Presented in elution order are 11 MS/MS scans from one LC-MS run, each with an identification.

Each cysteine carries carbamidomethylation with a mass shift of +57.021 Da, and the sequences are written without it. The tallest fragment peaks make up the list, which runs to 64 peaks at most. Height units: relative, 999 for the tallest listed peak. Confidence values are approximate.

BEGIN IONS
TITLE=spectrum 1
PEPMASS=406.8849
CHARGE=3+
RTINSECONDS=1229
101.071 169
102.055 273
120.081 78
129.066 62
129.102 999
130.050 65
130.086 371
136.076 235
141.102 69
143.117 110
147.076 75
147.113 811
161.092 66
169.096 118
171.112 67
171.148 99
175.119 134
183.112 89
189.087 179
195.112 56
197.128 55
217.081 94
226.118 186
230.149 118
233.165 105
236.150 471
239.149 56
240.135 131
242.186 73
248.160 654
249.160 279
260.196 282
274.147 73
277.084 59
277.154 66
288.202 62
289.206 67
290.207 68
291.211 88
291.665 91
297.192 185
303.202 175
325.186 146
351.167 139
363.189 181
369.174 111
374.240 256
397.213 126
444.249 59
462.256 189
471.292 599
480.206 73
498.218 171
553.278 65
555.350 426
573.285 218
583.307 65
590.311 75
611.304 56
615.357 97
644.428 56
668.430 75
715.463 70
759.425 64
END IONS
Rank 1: LKM(ox)EETPAGVK
P(correct): 0.98
Matched intensity: 42%
Bonds covered: 7 of 10
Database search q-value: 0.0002
From protein: DRBM domain-containing protein (AXG93_3756s1210, A0A176VI63)
Organism: Marchantia polymorpha
Neutral mass: 1217.633 Da
Peaks accounted for:
102.055 Imm-E
129.102 y1-H2O
130.086 y1-NH3
147.113 y1
195.112 b3++
226.118 int. PAG
236.150 y5++
242.186 b2
303.202 y3
325.186 int. PAGV
374.240 y4
471.292 y5
553.278 y10++
583.307 b5-CH4SO

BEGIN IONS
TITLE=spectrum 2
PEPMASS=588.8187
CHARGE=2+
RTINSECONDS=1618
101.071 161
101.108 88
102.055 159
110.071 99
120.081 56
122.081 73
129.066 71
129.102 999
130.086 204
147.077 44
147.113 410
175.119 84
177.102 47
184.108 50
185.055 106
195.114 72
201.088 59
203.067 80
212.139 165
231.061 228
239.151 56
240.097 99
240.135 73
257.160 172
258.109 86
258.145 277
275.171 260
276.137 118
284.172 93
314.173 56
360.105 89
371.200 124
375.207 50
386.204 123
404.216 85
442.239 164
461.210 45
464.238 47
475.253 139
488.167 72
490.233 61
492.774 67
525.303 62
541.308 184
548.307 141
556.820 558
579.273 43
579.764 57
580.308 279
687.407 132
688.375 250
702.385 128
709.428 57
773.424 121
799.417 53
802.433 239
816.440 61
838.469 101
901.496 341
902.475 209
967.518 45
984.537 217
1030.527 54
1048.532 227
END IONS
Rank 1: KM(ox)VDVLAEQK
P(correct): 0.99
Matched intensity: 69%
Bonds covered: 8 of 9
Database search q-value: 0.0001
Neutral mass: 1175.623 Da
Peaks accounted for:
101.071 Imm-Q
101.108 a1
102.055 Imm-E
129.102 y1-H2O
130.086 y1-NH3
147.113 y1
212.139 b2-CH4SO
257.160 y2-H2O
258.145 y2-NH3
275.171 y2
276.137 b2
314.173 int. VDV
375.207 b3
386.204 y3-H2O
404.216 y3
461.210 int. M(ox)VDV
475.253 y4
490.233 b4
525.303 b5-CH4SO
556.820 precursor-CH4SO++
580.308 precursor-NH3++
687.407 y6
702.385 b6
709.428 b7-CH4SO
773.424 b7
802.433 y7
838.469 b8-CH4SO
901.496 y8
902.475 b8
984.537 y9-CH4SO
1030.527 b9
1048.532 y9
Further peaks fit a co-eluting peptide: DDEQFVASHK/2 at m/z 588.27, with b2 231.061, y2 284.172, b3 360.105, y4 442.239, b4 488.167, y5 541.308, y6 688.375, y7 816.440

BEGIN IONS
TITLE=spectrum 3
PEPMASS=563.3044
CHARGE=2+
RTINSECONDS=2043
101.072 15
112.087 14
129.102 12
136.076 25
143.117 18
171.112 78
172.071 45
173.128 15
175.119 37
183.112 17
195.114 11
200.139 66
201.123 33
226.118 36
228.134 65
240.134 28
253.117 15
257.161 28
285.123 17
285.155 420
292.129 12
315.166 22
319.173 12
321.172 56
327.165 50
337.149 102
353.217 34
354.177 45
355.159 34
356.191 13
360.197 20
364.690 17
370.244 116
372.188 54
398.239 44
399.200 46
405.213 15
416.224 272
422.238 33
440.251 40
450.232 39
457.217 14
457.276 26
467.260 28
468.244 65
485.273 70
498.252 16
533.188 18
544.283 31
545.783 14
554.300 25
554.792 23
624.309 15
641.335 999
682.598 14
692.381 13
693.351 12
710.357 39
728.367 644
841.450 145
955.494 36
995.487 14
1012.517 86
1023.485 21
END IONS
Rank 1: LGNLSPQPGSR
P(correct): 0.99
Matched intensity: 86%
Bonds covered: 9 of 10
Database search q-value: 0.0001
From protein: Large ribosomal subunit protein uL15/eL18 domain-containing protein (AXG93_1864s1060, A0A176WPF5)
Organism: Marchantia polymorpha
Neutral mass: 1124.594 Da
Peaks accounted for:
101.072 Imm-Q
112.087 Imm-R-NH3
143.117 a2
171.112 b2
172.071 int. GN
173.128 int. LS-CO
175.119 y1
183.112 int. LS-H2O
200.139 int. NL-CO
201.123 int. LS
226.118 int. PQ
228.134 int. NL
257.161 a3
285.155 b3
315.166 int. NLS
319.173 y3
321.172 y6++
364.690 y7++
370.244 a4
372.188 int. GNLS
398.239 b4
399.200 y4-NH3
416.224 y4
457.276 a5
467.260 b5-H2O
468.244 b5-NH3
485.273 b5
498.252 y10-NH3++
544.283 y5
554.300 precursor-H2O++
554.792 precursor-NH3++
624.309 y6-NH3
641.335 y6
693.351 b7-NH3
710.357 y7-H2O
728.367 y7
841.450 y8
955.494 y9
995.487 y10-NH3
1012.517 y10

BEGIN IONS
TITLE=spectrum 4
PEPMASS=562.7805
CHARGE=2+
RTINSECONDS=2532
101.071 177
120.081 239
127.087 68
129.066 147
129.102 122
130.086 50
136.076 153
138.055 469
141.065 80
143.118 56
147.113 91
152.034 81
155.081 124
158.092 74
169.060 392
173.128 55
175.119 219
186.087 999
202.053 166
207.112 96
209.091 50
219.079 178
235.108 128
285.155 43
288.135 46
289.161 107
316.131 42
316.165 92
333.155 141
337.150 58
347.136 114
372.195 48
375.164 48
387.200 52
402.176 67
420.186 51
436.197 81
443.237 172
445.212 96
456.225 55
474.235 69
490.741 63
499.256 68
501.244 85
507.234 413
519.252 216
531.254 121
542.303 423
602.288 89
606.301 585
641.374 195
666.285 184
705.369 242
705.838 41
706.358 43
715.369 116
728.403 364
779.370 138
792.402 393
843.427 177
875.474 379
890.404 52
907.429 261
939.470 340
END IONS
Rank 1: GQFSVVANM(ox)R
P(correct): 0.99
Matched intensity: 62%
Bonds covered: 7 of 9
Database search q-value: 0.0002
Neutral mass: 1123.546 Da
Peaks accounted for:
101.071 Imm-Q
120.081 Imm-F
158.092 a2
169.060 b2-NH3
175.119 y1
186.087 b2
207.112 int. FS-CO
235.108 int. FS
285.155 int. VAN
316.131 b3-NH3
333.155 b3
372.195 y3-CH4SO
402.176 b4-H2O
420.186 b4
436.197 y3
443.237 y4-CH4SO
501.244 b5-H2O
507.234 y4
519.252 b5
542.303 y5-CH4SO
606.301 y5
641.374 y6-CH4SO
705.369 y6
728.403 y7-CH4SO
792.402 y7
875.474 y8-CH4SO
939.470 y8
Further peaks fit a co-eluting peptide: AM(ox)QLM(ox)TENR/2 at m/z 563.26, with b2 219.079, y2 289.161, b3 347.136, y5 666.285, y6 779.370, y7 907.429

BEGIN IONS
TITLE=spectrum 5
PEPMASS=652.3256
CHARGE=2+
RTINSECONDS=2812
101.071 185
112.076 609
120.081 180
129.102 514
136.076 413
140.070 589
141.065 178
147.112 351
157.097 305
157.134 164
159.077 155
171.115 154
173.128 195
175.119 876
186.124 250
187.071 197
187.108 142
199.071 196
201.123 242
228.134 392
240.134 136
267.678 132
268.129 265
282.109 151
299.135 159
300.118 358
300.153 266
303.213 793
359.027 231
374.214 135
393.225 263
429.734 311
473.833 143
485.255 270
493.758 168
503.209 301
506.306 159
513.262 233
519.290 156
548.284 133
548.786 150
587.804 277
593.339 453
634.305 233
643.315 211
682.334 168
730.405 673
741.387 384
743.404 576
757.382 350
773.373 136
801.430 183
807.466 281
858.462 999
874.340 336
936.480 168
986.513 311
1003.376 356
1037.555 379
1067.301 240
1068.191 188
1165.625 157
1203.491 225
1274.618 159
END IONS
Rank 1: (ac)-SSTQGAHSLAFR
P(correct): 0.99
Matched intensity: 34%
Bonds covered: 9 of 11
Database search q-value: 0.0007
From protein: Trafficking protein particle complex subunit 13 (AXG93_2865s1020, A0A176W7Q9)
Organism: Marchantia polymorpha
Neutral mass: 1302.637 Da
Peaks accounted for:
101.071 Imm-Q
120.081 Imm-F
175.119 y1
199.071 b2-H2O
300.118 b3-H2O
393.225 y3
429.734 y8++
485.255 y9-NH3++
493.758 y9++
503.209 b5
506.306 y4
587.804 y11++
593.339 y5
643.315 precursor-H2O++
730.405 y6
801.430 y7
858.462 y8
986.513 y9

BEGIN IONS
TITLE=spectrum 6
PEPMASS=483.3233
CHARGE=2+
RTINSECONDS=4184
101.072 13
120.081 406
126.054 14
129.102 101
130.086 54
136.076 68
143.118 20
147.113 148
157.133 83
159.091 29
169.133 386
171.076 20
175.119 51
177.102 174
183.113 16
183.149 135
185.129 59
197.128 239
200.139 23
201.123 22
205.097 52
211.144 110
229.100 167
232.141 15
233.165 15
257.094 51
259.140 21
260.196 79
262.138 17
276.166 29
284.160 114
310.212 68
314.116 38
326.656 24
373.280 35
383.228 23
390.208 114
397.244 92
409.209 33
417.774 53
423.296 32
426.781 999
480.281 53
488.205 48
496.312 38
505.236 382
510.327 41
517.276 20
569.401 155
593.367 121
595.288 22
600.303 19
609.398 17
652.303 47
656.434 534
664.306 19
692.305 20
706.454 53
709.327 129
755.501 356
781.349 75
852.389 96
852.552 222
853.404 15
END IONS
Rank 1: IPVSPVIIK
P(correct): 0.99
Matched intensity: 62%
Bonds covered: 7 of 8
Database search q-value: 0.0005
Neutral mass: 964.632 Da
Peaks accounted for:
129.102 y1-H2O
130.086 y1-NH3
147.113 y1
169.133 int. PV-CO
183.149 a2
197.128 int. PV
211.144 b2
260.196 y2
284.160 int. PVS
310.212 b3
373.280 y3
383.228 int. VSPV
397.244 b4
417.774 y8-H2O++
423.296 int. PVII
426.781 y8++
480.281 int. PVSPV
569.401 y5
593.367 b6
656.434 y6
706.454 b7
755.501 y7
852.552 y8

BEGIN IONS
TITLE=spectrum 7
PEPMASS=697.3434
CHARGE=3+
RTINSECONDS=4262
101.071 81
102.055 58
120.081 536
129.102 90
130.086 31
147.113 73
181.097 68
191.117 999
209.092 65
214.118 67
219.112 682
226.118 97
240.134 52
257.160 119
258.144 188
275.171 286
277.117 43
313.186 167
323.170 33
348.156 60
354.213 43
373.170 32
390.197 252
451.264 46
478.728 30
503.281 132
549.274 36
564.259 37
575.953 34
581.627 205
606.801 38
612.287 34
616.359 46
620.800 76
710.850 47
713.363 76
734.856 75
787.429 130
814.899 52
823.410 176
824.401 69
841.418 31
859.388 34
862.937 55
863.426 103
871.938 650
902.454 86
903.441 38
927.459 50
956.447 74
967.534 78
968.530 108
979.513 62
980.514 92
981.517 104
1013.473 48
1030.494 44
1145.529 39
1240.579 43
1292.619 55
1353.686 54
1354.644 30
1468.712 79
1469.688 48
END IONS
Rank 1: AFEPPQKFDQDGNLIDQK
P(correct): 0.99
Matched intensity: 75%
Bonds covered: 13 of 17
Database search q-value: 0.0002
From protein: NAD(P)H dehydrogenase (quinone) (Mp_5g24370, A0AAF6BLT0)
Organism: Marchantia polymorpha
Neutral mass: 2089.008 Da
Peaks accounted for:
101.071 Imm-Q
102.055 Imm-E
120.081 Imm-F
129.102 y1-H2O
130.086 y1-NH3
147.113 y1
191.117 a2
219.112 b2
226.118 int. PQ
257.160 y2-H2O
258.144 y2-NH3
275.171 y2
277.117 int. FE
323.170 int. PPQ
348.156 b3
354.213 int. PQK
373.170 y3-NH3
390.197 y3
451.264 int. PPQK
503.281 y4
581.627 y15+++
616.359 y5
710.850 y12++
713.363 int. PPQKFD
787.429 y7
814.899 y14-NH3++
823.410 y14++
862.937 y15-H2O++
863.426 y15-NH3++
871.938 y15++
902.454 y8
1145.529 y10
1292.619 y11

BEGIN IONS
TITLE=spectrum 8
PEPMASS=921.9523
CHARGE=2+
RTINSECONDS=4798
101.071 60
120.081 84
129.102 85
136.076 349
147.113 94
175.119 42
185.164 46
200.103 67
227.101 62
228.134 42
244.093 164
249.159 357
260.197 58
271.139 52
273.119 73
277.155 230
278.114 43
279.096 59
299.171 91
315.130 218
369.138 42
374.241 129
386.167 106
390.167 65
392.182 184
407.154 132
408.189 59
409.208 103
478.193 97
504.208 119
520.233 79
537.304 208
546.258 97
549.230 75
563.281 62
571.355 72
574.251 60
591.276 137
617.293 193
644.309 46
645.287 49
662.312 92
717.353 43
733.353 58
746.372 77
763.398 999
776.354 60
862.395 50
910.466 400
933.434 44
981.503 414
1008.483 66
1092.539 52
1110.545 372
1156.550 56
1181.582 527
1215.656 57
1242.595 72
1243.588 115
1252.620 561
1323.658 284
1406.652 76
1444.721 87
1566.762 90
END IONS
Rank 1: LYDQAAAEAFPEYNLK
P(correct): 0.99
Matched intensity: 84%
Bonds covered: 13 of 15
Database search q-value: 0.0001
Neutral mass: 1841.890 Da
Peaks accounted for:
101.071 Imm-Q
120.081 Imm-F
129.102 y1-H2O
136.076 Imm-Y
147.113 y1
200.103 int. QA
227.101 int. PE
228.134 int. NL
244.093 int. DQ
249.159 a2
260.197 y2
271.139 int. QAA
277.155 b2
278.114 int. YN
279.096 int. YD
315.130 int. DQA
374.241 y3
386.167 int. DQAA
390.167 int. PEY
392.182 b3
407.154 int. YDQ
478.193 int. YDQA
504.208 int. PEYN
537.304 y4
563.281 a5
574.251 b5-NH3
591.276 b5
617.293 int. PEYNL
644.309 b6-H2O
645.287 b6-NH3
662.312 b6
717.353 y13-H2O++
733.353 b7
746.372 y6-NH3
763.398 y6
862.395 b8
910.466 y7
933.434 b9
981.503 y8
1092.539 y9-H2O
1110.545 y9
1181.582 y10
1252.620 y11
1323.658 y12

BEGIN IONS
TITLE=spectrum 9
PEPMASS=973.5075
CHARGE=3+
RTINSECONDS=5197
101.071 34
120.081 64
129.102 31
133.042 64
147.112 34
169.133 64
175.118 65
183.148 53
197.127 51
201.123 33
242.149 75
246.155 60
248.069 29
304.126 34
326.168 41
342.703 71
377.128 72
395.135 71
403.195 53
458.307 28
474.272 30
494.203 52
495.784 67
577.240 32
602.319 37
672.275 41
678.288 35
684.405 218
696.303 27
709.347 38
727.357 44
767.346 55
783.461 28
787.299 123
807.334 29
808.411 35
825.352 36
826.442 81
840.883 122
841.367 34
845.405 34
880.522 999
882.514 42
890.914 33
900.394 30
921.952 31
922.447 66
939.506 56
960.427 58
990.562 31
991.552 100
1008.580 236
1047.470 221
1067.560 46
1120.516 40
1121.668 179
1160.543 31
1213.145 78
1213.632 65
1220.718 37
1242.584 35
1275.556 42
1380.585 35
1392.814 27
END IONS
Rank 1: FSCVTTFEPVDKDATVIQPVPELVAR
P(correct): 0.99
Matched intensity: 67%
Bonds covered: 13 of 25
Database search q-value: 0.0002
Neutral mass: 2917.501 Da
Peaks accounted for:
101.071 Imm-Q
120.081 Imm-F
133.042 Imm-C(cam)
169.133 int. PV-CO
175.118 y1
197.127 int. PV
201.123 int. VT
242.149 int. IQ
246.155 y2
248.069 int. SC
326.168 int. EPV
342.703 y6++
377.128 b3-H2O
395.135 b3
458.307 y4
494.203 b4
495.784 y9-H2O++
577.240 b5-H2O
678.288 b6-H2O
684.405 y6
696.303 b6
783.461 y7
825.352 b7-H2O
840.883 b15-H2O++
841.367 b15-NH3++
880.522 y8
890.914 b16-NH3++
990.562 y9-H2O
991.552 y9-NH3
1008.580 y9
1121.668 y10
1213.145 y22++
1220.718 y11
1392.814 y13

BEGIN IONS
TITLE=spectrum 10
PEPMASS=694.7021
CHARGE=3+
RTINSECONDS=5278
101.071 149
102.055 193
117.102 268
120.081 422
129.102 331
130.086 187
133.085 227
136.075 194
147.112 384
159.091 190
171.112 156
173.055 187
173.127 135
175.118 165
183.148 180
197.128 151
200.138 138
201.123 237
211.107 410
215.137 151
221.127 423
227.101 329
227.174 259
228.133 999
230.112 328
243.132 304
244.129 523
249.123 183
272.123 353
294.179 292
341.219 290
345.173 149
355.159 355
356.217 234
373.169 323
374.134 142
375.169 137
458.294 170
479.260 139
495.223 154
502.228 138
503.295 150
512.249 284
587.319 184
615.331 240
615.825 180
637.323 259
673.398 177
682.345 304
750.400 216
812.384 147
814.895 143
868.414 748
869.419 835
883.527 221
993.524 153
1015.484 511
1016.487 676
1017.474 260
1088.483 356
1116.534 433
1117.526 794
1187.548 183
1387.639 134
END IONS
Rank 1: VQLLEIAQVADEHVNEFK
P(correct): 0.90
Matched intensity: 27%
Bonds covered: 8 of 17
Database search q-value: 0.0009
From protein: UTP--glucose-1-phosphate uridylyltransferase (AXG93_267s1180, A0A176VMI2)
Organism: Marchantia polymorpha
Neutral mass: 2081.084 Da
Peaks accounted for:
101.071 Imm-Q
102.055 Imm-E
120.081 Imm-F
129.102 y1-H2O
130.086 y1-NH3
147.112 y1
200.138 a2
211.107 b2-NH3
228.133 b2
294.179 y2
341.219 b3
356.217 int. LLE
814.895 y14++
1017.474 y8
1088.483 y9
1187.548 y10

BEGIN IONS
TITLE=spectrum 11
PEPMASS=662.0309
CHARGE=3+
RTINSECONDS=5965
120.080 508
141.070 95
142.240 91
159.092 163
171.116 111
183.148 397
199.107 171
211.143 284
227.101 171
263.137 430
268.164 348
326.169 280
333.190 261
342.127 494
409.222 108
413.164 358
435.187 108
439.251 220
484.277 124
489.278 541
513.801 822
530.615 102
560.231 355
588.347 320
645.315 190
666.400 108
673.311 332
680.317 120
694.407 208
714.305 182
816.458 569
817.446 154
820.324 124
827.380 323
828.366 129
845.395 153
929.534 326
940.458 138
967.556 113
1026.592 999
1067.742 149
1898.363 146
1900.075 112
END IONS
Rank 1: ATIPEDAFLPLDLVGVWK
P(correct): 0.90
Matched intensity: 74%
Bonds covered: 7 of 17
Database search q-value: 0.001
Neutral mass: 1983.071 Da
Peaks accounted for:
120.080 Imm-F
159.092 Imm-W
183.148 int. IP-CO
199.107 int. PE-CO
211.143 int. IP
227.101 int. PE
268.164 b3-H2O
326.169 int. PLD
333.190 y2
342.127 int. PED
413.164 int. PEDA
439.251 int. LPLD
489.278 y4
513.801 y9++
560.231 int. PEDAF
588.347 y5
673.311 int. PEDAFL
680.317 b7-H2O
816.458 y7
827.380 b8-H2O
845.395 b8
929.534 y8
1026.592 y9

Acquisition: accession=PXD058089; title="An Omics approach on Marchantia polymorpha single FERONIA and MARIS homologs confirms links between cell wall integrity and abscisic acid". Sample origin: Marchantia polymorpha. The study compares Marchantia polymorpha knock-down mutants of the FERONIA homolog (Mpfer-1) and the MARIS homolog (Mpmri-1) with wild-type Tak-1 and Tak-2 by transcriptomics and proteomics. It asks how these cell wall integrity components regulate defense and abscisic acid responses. Conditions of this sample: run type: fraction series; material: thallus with rhizoids; pooled conditions: Tak-1, Tak-2, Mpfer-1, Mpmri-1; extract: strong cation exchange fractionation; fraction: SCX fraction 6. Protease used: trypsin. The instrument was Q Exactive Plus, and the fragmentation method was HCD.